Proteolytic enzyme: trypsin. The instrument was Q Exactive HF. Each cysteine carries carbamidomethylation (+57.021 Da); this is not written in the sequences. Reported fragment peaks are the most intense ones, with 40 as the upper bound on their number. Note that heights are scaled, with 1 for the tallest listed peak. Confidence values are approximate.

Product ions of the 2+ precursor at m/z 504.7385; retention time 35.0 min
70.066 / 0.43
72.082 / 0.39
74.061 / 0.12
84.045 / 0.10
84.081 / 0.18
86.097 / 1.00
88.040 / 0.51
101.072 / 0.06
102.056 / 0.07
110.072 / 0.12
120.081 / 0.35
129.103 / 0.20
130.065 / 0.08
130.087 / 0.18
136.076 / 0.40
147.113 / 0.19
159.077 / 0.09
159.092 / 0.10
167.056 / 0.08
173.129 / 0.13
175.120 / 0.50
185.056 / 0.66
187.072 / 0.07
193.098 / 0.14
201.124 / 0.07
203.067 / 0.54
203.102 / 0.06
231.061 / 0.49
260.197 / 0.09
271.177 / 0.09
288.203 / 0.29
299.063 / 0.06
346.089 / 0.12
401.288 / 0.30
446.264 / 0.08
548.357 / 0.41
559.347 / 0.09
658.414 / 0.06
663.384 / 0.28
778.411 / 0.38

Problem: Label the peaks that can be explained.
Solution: 175.120 = y_1, 288.203 = y_2, 401.288 = y_3, 548.357 = y_4, 663.384 = y_5, 778.411 = y_6, 231.061 = b_2, 346.089 = b_3, 271.177 = y_2-NH3, 88.040 = a_1, 203.067 = a_2, 86.097 = immonium L/I, 120.081 = immonium F

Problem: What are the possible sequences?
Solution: DDDDFLIR
Assignment confidence: confident

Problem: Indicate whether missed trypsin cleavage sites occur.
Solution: The peptide contains none.